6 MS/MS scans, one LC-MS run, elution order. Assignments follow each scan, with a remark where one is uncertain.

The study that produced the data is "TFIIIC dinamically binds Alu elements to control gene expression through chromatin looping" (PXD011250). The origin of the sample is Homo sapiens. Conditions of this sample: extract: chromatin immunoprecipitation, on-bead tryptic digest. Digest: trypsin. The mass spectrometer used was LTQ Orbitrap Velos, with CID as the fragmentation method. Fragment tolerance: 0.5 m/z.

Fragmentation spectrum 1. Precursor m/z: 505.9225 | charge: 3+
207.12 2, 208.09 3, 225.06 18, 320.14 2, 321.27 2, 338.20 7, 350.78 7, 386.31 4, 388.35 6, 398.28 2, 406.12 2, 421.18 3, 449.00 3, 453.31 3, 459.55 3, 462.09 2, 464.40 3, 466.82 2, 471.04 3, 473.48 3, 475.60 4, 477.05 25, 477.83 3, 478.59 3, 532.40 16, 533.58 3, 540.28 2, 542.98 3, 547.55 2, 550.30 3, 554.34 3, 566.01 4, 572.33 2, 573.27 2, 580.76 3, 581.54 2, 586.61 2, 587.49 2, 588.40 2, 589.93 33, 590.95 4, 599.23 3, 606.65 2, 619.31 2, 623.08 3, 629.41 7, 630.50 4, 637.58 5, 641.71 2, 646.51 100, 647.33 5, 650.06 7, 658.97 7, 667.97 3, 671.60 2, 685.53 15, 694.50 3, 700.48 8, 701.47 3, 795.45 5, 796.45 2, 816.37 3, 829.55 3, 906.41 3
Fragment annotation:
- 386.31: y4
- 629.41: y6 +SR
- 700.48: y7 +A
- 350.78: y7++
- 829.55: y8 +E
- 532.40: y10++ +SF
- 589.93: y11++ +D
- 646.51: y12++ +L
- 477.05: y13+++ +H
- 225.06: b2 +SH
- 338.20: b3 +L
- 453.31: b4 +D
- 540.28: b5 +S
- 816.37: b7 +FE
- 685.53: b13++
- 207.12: b2-H2O
- 701.47: y7 isotope
Best hit: SHLDSFEASRPAAK (almost certain)
Residues the ladder does not order: S9-R10, P11-A13

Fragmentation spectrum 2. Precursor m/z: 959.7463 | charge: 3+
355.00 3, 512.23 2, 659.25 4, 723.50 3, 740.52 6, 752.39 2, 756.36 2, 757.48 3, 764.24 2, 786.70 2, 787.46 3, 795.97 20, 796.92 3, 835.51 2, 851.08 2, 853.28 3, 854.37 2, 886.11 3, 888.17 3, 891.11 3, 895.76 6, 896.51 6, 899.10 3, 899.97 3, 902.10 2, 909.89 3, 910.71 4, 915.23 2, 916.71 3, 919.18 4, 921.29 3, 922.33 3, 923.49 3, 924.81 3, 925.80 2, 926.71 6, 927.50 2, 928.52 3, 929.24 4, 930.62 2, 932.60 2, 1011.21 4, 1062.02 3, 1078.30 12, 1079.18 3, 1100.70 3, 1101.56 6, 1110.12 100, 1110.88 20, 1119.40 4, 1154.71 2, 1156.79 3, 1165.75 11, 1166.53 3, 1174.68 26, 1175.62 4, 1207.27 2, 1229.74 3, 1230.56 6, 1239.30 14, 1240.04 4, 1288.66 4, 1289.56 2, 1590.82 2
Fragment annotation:
- 1119.40: y10
- 1590.82: y15
- 795.97: y15++
- 1011.21: y19++
- 1110.12: y21++ +PT
- 1174.68: y22++ +E
- 1239.30: y23++ +E
- 1288.66: y24++ +V
- 659.25: b6
- 756.36: b7 +P
- 1165.75: y22-H2O++
- 512.23: b5-H2O
Best hit: EGDVEEPTDDSLPTTGDAGGREPM[+15.9949]EEK (highly likely)
Residues the ladder does not order: E1-D3, D9-L12, P13-D17, A18-K27

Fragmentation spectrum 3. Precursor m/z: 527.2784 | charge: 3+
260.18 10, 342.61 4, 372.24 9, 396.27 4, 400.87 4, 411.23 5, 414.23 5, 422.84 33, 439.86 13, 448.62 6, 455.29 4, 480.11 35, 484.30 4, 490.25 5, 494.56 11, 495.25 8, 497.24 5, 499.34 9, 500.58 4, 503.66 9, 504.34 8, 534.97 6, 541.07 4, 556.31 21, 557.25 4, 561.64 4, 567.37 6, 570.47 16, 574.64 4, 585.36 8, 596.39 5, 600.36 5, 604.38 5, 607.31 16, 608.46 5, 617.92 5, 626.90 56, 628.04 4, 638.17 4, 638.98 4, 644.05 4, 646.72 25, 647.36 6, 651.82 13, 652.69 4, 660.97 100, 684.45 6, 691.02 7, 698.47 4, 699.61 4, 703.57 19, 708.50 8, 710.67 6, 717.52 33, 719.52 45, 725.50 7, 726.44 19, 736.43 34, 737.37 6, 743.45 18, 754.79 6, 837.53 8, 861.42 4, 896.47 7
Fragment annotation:
- 570.47: y9++
- 626.90: y10++ +L
- 691.02: y11++ +K
- 719.52: y12++ +G
- 480.11: y12+++
- 556.31: b6
- 600.36: b11++
- 717.52: b13++ +SF
- 708.50: b13-H2O++
- 439.86: b9-H2O++ or y7-H2O++
- 503.66: y13+++ or y8-H2O++
- 557.25: b6 isotope
Best hit: AAGKLDQPDRFSFK (almost certain)
Residues the ladder does not order: Q7-F11, S12-F13

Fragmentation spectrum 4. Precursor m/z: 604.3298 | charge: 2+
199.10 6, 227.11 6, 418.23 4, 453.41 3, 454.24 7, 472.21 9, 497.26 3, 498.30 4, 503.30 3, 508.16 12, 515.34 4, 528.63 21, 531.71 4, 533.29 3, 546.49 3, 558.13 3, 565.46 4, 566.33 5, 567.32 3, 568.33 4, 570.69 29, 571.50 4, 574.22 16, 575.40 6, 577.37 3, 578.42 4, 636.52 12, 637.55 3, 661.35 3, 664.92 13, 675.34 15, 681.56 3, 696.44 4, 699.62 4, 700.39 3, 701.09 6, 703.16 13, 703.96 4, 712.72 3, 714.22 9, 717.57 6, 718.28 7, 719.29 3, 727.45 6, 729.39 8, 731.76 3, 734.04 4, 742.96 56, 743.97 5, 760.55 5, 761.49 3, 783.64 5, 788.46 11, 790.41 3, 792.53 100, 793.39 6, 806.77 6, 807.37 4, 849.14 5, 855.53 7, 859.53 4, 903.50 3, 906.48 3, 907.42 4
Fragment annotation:
- 418.23: y4
- 574.22: y6 +GV
- 675.34: y7 +T
- 788.46: y8 +L
- 859.53: y9 +A
- 533.29: b6
- 790.41: b9 +TGV
- 903.50: b10 +L
- 508.16: y11-H2O++
- 575.40: y6 isotope
Best hit: SSSSALTGVLSAK (highly likely)
Residues the ladder does not order: G8-V9, S11-K13

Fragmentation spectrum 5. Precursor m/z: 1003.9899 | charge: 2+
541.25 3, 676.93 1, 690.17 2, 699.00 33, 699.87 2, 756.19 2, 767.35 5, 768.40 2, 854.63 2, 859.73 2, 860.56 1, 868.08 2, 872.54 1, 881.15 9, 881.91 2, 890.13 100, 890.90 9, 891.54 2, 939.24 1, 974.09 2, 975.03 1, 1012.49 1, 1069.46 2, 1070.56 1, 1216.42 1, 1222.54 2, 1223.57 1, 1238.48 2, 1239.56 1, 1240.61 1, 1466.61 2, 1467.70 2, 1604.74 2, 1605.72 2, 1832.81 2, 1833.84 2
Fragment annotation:
- 541.25: y4
- 767.35: y6 +PE
- 699.00: y10++
- 854.63: y13++ +PVD
- 890.13: y14++ +A
- 1240.61: b10
- 1466.61: b12 +PE
- 1832.81: b15 +TQH
- 881.15: y14-H2O++
- 768.40: y6 isotope
- 1467.70: b12 isotope
- 1833.84: b15 isotope
Best hit: LDAPVDYFYRPETQHR (highly likely)
Residues the ladder does not order: L1-D2, P4-D6, Y7-R10, P11-E12, T13-H15

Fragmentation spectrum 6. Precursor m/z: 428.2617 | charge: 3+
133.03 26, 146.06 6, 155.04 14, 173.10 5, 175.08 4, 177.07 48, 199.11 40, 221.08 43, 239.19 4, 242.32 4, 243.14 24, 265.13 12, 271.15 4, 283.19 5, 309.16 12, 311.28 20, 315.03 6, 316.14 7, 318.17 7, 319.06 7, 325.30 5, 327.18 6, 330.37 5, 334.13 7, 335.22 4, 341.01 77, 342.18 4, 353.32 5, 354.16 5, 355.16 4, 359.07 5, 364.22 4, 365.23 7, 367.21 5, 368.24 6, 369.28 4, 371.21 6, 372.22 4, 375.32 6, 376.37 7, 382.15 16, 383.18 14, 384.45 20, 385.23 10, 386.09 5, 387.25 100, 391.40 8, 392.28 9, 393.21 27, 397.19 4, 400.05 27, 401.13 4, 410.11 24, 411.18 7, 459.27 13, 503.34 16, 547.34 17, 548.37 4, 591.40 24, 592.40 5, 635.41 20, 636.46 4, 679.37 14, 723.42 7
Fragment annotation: none made
Best hit: unidentified